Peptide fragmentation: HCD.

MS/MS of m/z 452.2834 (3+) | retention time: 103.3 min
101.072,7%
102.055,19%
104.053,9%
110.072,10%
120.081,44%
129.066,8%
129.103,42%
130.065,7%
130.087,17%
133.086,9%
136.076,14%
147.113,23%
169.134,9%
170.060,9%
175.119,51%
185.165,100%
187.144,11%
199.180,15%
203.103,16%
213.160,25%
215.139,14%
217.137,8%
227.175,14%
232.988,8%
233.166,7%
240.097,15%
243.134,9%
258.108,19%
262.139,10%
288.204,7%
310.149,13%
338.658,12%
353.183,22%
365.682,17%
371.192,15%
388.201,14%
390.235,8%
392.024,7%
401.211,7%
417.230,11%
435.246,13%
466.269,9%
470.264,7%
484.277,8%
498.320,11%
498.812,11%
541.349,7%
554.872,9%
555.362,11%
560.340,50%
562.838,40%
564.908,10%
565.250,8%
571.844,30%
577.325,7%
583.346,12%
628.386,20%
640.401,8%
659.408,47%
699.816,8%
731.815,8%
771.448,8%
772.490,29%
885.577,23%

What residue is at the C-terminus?
Lysine, symbol K.

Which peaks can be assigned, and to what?
147.113: y1
262.139: y2
390.235: y3
560.340: y5
659.408: y6
772.490: y7
885.577: y8
571.844: y10²⁺
628.386: y11²⁺
213.160: b2
470.264: b4
583.346: b5
129.103: y1-H2O
130.087: y1-NH3
498.320: y9-H2O²⁺
498.812: y9-NH3²⁺
562.838: y10-H2O²⁺
185.165: a2
199.180: internal LL-CO
215.139: internal IE-CO
227.175: internal LL
240.097: internal EQ-H2O
243.134: internal IE
258.108: internal EQ
353.183: internal IEQ-H2O
371.192: internal IEQ
484.277: internal IEQL
101.072: Q immonium
102.055: E immonium

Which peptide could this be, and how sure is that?
1. VIEQLLVGLKDK (0.99)

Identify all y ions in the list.
y1, y2, y3, y5, y6, y7, y8, y10 and y11.

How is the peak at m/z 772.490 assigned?
The annotation at m/z 772.490 is y7, which stands for the last 7 residues (LVGLKDK), charge 1+.

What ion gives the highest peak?
The signal at m/z 185.165 is annotated a2: the first 2 residues (VI), charge 1+, minus CO.